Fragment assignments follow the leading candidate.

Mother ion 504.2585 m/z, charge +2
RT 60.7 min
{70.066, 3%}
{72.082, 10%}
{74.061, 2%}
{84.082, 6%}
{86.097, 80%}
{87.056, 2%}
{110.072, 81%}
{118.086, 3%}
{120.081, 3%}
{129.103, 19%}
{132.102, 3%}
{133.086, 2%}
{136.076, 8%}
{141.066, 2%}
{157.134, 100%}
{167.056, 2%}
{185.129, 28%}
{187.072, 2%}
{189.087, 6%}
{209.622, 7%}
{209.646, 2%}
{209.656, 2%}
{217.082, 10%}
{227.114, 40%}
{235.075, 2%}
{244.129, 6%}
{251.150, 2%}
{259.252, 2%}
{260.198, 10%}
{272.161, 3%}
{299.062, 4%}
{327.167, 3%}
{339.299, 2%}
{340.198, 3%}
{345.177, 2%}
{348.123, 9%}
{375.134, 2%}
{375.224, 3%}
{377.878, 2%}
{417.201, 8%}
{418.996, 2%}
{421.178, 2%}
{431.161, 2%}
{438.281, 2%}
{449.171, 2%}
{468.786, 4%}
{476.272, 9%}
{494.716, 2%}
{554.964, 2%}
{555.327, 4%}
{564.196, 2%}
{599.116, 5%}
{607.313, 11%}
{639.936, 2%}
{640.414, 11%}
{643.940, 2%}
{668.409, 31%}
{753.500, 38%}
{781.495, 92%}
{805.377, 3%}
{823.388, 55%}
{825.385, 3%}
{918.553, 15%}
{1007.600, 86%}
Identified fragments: Imm-T (74.061) | Imm-K-NH3 (84.082) | Imm-L/I (86.097) | y1 (132.102) | a2 (157.134) | b2 (185.129) | y2 (260.198) | b3 (272.161) | int. TDK-H2O (327.167) | int. TDK (345.177) | int. SEM (348.123) | y3 (375.224) | int. SEMT (449.171) | y4 (476.272) | y5 (607.313) | y7-H2O (805.377) | y7 (823.388)
Call: AISEMTDKL
Posterior probability: 0.99
PTMs: none; Calculated monoisotopic mass: 1006.5005 Da; Error: +1.9 ppm; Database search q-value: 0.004; From protein: ADP-ribosylation factor 4 (ARF4, P18085); Neutral mass: 1006.502 Da; Order not shown by the fragments: A1-I2

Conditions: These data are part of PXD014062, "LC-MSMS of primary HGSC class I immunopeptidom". The biological source of the sample is Homo sapiens. Experimental condition: material: ovarian tumor tissue; clinical group: high-grade serous ovarian carcinoma; extract: MHC class I immunoprecipitated peptides (W6/32). Protease treatment was omitted before the peptides were measured. The data come from Q Exactive HF.